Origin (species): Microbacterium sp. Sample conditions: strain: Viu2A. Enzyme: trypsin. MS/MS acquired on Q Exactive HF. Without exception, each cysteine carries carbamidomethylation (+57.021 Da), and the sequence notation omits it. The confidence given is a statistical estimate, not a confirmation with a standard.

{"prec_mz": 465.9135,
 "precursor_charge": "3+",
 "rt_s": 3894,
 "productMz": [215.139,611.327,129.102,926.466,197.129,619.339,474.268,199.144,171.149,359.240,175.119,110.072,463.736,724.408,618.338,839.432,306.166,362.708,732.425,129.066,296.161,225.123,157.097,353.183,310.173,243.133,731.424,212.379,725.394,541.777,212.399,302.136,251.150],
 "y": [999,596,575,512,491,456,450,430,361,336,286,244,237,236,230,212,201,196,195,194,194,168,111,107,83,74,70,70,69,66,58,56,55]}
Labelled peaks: y1 +R = 175.119, y3 +LA = 359.240, y4 +D = 474.268, y5 +H = 611.327, y5²⁺ = 306.166, y6 +L = 724.408, y6²⁺ = 362.708, y7 +D = 839.432, y8 +S = 926.466, y8²⁺ = 463.736, y10²⁺ +GV = 541.777, b2 +EL = 243.133, b2-H2O = 225.123, b3-H2O = 296.161, b4-H2O = 353.183, a2 = 215.139, int AG = 129.066, int GV-CO = 129.102, int GV = 157.097, int LH = 251.150, int VSD = 302.136, Imm-H = 110.072
Shortlist:
* ELAGVSDLHDLAR (confidence 99%)
Mods: none
Theoretical neutral mass: 1394.7154 Da
Mass error: +2.3 ppm
Explained intensity: 71%
Bond coverage: 9 of 12
Measured neutral mass: 1394.719 Da